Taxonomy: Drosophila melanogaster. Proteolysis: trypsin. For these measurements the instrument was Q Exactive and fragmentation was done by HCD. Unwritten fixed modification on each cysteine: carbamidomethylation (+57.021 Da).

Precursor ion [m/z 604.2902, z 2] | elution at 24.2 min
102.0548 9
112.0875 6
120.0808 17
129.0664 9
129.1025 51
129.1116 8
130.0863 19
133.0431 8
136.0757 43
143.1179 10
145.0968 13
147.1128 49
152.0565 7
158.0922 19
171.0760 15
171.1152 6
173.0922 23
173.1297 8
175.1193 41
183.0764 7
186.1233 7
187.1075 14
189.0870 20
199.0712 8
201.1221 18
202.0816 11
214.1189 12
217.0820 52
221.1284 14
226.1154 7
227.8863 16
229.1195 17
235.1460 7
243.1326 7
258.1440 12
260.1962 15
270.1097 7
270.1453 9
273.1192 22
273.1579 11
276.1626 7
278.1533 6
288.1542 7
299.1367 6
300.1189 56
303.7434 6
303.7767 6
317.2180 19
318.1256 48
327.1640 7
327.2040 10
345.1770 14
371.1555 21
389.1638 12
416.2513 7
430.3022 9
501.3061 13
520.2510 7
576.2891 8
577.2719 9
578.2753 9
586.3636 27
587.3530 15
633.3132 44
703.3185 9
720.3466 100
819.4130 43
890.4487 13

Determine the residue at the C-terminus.
R, arginine.

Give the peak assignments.
175.12 is y1 +R, 576.29 is y5, 633.31 is y6 +G, 720.35 is y7 +S, 819.41 is y8 +V, 890.45 is y9 +A, 217.08 is b2 +TD, 318.13 is b3 +T, 389.16 is b4 +A, 158.09 is y1-NH3, 703.32 is y7-NH3, 199.07 is b2-H2O, 300.12 is b3-H2O, 371.16 is b4-H2O, 189.09 is a2, 129.07 is internal-GA, 145.10 is internal-TA-CO, 173.09 is internal-TA, 187.11 is internal-VS, 202.08 is internal-SGG, 258.14 is internal-AVS, 273.12 is internal-SGGA, 112.09 is Imm-R-NH3, 129.11 is Imm-R, 133.04 is Imm-C(cam)

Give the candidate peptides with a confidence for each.
TDTAVSGGALCR 99%

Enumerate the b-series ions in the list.
b2, b3 and b4.

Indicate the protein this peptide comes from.
EG:103B4.3 protein (Mct1, Q9W509), residues 265 to 276.